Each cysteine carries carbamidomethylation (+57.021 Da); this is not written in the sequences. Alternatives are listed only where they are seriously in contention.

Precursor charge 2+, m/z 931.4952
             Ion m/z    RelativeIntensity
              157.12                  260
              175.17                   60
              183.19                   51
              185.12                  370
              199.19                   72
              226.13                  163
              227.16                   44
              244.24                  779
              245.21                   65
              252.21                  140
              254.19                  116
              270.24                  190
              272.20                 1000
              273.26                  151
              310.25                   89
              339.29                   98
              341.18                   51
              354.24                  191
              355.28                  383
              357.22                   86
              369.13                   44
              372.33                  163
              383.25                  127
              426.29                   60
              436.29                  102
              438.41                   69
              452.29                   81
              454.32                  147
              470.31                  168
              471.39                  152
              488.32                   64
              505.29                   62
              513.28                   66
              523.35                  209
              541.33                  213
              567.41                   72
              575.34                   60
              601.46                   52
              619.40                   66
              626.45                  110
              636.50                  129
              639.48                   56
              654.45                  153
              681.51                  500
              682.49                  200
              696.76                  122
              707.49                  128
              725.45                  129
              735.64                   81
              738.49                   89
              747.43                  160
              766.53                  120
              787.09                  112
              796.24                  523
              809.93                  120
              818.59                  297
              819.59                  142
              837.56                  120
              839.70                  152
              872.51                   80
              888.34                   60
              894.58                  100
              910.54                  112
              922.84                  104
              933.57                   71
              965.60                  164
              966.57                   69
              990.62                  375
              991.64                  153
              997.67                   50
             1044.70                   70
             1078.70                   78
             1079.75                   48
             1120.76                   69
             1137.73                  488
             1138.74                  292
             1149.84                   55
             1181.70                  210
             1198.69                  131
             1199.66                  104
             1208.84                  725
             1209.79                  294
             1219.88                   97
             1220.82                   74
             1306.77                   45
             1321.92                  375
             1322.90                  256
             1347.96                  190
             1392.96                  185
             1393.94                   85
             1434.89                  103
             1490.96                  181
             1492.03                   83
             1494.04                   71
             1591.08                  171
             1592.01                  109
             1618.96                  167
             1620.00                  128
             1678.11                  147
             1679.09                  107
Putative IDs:
- SPSPTALAFGDHPIVQPK [confident]
Mods: none
Theoretical neutral mass: 1860.9734 Da
Error: +1.3 ppm
Backbone bonds with an ion: 15 of 17
Taxon: Homo sapiens
Precursor neutral mass: 1860.976 Da
Peptide ends: one end was not made by the enzyme
Annotated peaks: 372.33 (y3+); 471.39 (y4+); 681.51 (y6+); 818.59 (y7+); 933.57 (y8+); 990.62 (y9+); 1137.73 (y10+); 1208.84 (y11+); 1321.92 (y12+); 1392.96 (y13+); 1494.04 (y14+); 747.43 (y14++); 1591.08 (y15+); 796.24 (y15++); 1678.11 (y16+); 839.70 (y16++); 888.34 (y17++); 185.12 (b2+); 272.20 (b3+); 369.13 (b4+); 470.31 (b5+); 541.33 (b6+); 654.45 (b7+); 725.45 (b8+); 872.51 (b9+); 1044.70 (b11+); 1181.70 (b12+); 1490.96 (b15+); 1618.96 (b16+); 354.24 (y3-H2O+); 355.28 (y3-NH3+); 454.32 (y4-NH3+); 567.41 (y5-NH3+); 1120.76 (y10-NH3+); 254.19 (b3-H2O+); 452.29 (b5-H2O+); 523.35 (b6-H2O+); 636.50 (b7-H2O+); 707.49 (b8-H2O+); 157.12 (a2+); 341.18 (a4+); 513.28 (a6+); 626.45 (a7+); 244.24 (y2+ or a3+); 922.84 (precursor-H2O++); 682.49 (y6+ 13C); 819.59 (y7+ 13C); 991.64 (y9+ 13C); 1138.74 (y10+ 13C); 1209.79 (y11+ 13C); 1322.90 (y12+ 13C); 1393.94 (y13+ 13C); 1492.03 (b15+ 13C); 1592.01 (y15+ 13C); 1620.00 (b16+ 13C); 1679.09 (y16+ 13C)

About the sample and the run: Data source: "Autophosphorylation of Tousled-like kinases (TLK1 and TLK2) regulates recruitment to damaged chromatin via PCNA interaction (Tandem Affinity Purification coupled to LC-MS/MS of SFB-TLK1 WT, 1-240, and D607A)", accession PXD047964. The sample is from Homo sapiens. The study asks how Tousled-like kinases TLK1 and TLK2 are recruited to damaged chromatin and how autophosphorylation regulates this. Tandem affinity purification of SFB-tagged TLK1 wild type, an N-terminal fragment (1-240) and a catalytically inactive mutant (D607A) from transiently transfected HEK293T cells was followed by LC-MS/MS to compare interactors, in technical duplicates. Sample details: strain: HEK293T; material: cells; treatment: tandem affinity purification with SFB-TLK1 bait; extract: streptavidin and S-protein affinity purified complexes. The peptides result from digestion with trypsin. For these measurements the instrument was Orbitrap Fusion Lumos. Expect fragment mass errors of up to 0.5 m/z.